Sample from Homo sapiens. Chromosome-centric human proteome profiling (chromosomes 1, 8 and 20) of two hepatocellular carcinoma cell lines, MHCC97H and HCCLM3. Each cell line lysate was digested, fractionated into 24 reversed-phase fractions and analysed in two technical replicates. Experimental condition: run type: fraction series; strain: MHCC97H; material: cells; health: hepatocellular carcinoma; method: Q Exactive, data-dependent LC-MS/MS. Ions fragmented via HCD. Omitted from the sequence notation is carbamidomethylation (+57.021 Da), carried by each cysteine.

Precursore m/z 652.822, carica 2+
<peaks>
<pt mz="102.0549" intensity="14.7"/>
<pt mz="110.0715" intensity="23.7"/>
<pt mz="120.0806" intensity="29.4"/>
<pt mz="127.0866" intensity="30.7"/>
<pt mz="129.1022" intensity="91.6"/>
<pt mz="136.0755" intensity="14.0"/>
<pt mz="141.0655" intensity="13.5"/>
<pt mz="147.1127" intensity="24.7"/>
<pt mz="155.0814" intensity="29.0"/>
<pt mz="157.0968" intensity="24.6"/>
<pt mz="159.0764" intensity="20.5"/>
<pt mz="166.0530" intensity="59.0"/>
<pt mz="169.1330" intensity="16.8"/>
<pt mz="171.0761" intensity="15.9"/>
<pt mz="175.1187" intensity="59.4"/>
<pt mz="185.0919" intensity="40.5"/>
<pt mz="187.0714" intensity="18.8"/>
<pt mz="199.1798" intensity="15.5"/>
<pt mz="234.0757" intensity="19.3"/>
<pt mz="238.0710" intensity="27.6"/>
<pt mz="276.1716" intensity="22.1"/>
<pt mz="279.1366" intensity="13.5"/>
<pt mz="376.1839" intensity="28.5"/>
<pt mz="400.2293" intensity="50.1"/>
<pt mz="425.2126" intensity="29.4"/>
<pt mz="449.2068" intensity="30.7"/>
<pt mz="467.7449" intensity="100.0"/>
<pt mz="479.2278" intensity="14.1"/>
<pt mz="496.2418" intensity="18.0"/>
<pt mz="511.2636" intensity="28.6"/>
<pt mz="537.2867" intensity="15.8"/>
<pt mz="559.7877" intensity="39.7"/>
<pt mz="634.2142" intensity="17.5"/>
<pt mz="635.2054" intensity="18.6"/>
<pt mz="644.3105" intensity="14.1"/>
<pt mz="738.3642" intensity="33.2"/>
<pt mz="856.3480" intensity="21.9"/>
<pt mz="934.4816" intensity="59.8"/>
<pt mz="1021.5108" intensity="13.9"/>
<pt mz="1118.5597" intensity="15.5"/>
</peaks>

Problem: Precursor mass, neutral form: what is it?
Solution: 1303.629 Da, obtained as 2 × (m/z − 1.00728).

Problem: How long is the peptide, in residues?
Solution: Length: 12 residues.

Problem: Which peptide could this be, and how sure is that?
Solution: {"GEPSPVNSHPQR": 0.99}

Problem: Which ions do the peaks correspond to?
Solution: 102.0549 [immonium E]; 110.0715 [immonium H]; 157.0968 [internal PS-28]; 159.0764 [a2]; 175.1187 [y1]; 185.0919 [internal PS]; 187.0714 [b2]; 400.2293 [y3]; 467.7449 [y8(2+)]; 511.2636 [y9(2+)]; 537.2867 [y4]; 559.7877 [y10(2+)]; 644.3105 [prec-17(2+)]; 738.3642 [y6]; 934.4816 [y8]; 1021.5108 [y9]; 1118.5597 [y10]

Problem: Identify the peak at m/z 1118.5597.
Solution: That peak, m/z 1118.5597, is y10: the last 10 residues (PSPVNSHPQR), charge 1+.

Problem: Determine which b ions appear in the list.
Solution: b2.

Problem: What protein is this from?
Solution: Glutamine--fructose-6-phosphate aminotransferase [isomerizing] 1 (GFPT1, Q06210), residues 100 to 111.

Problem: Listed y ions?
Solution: y1, y3, y4, y6, y8, y9 and y10.